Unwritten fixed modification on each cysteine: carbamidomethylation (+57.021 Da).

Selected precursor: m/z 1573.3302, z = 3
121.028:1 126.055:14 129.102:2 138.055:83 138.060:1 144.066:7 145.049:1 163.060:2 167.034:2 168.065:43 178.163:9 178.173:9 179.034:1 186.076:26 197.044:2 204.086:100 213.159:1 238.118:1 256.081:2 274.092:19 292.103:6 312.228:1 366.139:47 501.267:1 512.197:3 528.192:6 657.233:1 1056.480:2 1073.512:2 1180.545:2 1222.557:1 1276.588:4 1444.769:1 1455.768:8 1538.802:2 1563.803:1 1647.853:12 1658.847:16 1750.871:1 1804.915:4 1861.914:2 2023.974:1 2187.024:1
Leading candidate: VLVAPPSEEANTTK carrying about 3260 Da of N-glycan of unsettled composition, taking the precursor as the M+2 isotope peak (90%)
Neutral mass: 4716.969 Da
What each peak is:
ox HexNAc: 204.086
ox HexNAc fragment: 138.055
ox HexHexNAc: 366.139
ox HexNAc-2H2O: 168.065
ox HexNAc-H2O: 186.076
ox NeuAc-H2O: 274.092
Y1: 1658.847
Y0: 1455.768
ox HexNAc fragment: 144.066
ox NeuAc: 292.103
ox Hex2HexNAc: 528.192
Y1+Fuc: 1804.915
ox HexHexNAcFuc: 512.197
Y2: 1861.914
y10: 1073.512
y1-18: 129.102
y10-17: 1056.480
b3: 312.228
b2: 213.159
ox HexHexNAcNeuAc: 657.233
Y3: 2023.974

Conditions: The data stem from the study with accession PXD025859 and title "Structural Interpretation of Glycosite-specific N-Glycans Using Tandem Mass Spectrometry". Experimental condition: organism: Mus musculus; material: brain; treatment: untreated; extract: C18 desalting, MAX then HILIC glycopeptide enrichment. Enzyme used for proteolysis: trypsin. Acquisition details: instrument Orbitrap Fusion Lumos, fragmentation HCD.